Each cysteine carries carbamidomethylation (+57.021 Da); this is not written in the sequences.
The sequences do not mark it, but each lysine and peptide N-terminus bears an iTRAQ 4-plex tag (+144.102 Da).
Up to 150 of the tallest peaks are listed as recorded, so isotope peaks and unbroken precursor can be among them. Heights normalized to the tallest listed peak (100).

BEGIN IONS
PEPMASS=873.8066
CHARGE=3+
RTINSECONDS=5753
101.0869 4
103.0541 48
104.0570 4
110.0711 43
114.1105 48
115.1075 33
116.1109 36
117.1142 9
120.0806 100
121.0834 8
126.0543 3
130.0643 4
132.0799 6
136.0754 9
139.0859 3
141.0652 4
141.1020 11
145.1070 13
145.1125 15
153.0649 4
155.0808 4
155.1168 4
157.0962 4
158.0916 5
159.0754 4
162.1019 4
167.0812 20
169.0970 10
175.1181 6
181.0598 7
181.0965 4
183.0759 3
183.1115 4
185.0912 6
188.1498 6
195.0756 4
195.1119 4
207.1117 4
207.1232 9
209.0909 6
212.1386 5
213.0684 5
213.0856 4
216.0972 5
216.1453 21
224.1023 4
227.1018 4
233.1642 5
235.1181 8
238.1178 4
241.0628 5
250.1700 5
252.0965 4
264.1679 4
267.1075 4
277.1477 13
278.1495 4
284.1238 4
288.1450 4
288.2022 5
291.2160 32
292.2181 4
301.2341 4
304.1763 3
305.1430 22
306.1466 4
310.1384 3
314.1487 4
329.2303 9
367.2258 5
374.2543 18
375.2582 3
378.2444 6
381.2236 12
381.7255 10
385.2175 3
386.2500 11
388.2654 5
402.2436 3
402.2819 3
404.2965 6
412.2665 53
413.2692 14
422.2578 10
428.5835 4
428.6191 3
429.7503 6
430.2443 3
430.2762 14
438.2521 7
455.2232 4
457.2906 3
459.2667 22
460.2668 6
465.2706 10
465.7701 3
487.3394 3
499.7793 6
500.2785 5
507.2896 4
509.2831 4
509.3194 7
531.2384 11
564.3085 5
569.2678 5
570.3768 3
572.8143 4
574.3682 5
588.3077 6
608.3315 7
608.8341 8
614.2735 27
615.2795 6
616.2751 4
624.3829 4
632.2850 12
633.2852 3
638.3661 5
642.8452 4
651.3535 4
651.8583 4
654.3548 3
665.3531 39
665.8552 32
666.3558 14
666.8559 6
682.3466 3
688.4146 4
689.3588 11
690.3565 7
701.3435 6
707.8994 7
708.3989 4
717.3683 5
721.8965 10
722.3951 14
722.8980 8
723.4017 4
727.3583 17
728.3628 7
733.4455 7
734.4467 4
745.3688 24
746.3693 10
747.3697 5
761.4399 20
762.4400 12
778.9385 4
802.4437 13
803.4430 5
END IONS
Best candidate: AITPPHPASQANIIFDITEGNLR [99%]
Modifications: only the fixed ones
Elemental formula: C114[13C]3H187N32[15N]O35
Precursor mass error: +1.6 ppm
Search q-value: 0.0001
Protein match: Fibulin-1 (FBLN1, P23142)
Position in protein: 620-642
Neutral mass: 2618.398 Da
Peak labels: 110.0711 immonium H, 114.1105 reporter ion, 115.1075 reporter ion, 116.1109 reporter ion, 117.1142 reporter ion, 120.0806 immonium F, 121.0834 immonium F+i, 141.0652 int AS-H2O, 141.1020 int PA-CO, 158.0916 y1-NH3, 159.0754 int AS, 169.0970 int PA, 175.1181 y1, 188.1498 a1, 195.1119 int PP, 207.1232 int PH-CO, 216.0972 int SQ, 216.1453 b1, 235.1181 int PH, 288.2022 y2, 301.2341 a2, 329.2303 b2, 381.2236 b6²⁺, 381.7255 b6²⁺+i, 385.2175 y3-NH3, 402.2436 y3, 402.2819 a3, 412.2665 b3-H2O, 413.2692 b3-H2O+i, 429.7503 b7²⁺, 430.2762 b3, 455.2232 int PASQA, 459.2667 y4, 460.2668 y4+i, 465.2706 b8²⁺, 465.7701 b8²⁺+i, 499.7793 b9-H2O²⁺, 500.2785 b9-H2O²⁺+i, 509.3194 b4-H2O, 569.2678 int PASQAN, 572.8143 b10²⁺, 588.3077 y5, 608.3315 b11²⁺, 608.8341 b11²⁺+i, 624.3829 b5, 665.3531 b12²⁺, 665.8552 b12²⁺+i, 666.3558 b12²⁺+2i, 666.8559 b12²⁺+3i, 689.3588 y6, 690.3565 y6+i, 721.8965 b13²⁺, 722.3951 b13²⁺+i, 722.8980 b13²⁺+2i, 723.4017 b13²⁺+3i, 733.4455 a6, 734.4467 a6+i, 761.4399 b6, 762.4400 b6+i, 802.4437 y7, 803.4430 y7+i

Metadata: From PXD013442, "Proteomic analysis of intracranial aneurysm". organism=Homo sapiens. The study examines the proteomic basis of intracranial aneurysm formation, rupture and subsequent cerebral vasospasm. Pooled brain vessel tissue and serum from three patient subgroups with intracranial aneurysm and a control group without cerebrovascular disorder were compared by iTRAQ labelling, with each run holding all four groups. Recorded for this sample: material: brain vessel tissue; groups in itraq mix: control and three intracranial aneurysm subgroups (pooled). The digesting enzyme was trypsin. The fragmentation method was HCD, and the measurements were made on LTQ Orbitrap.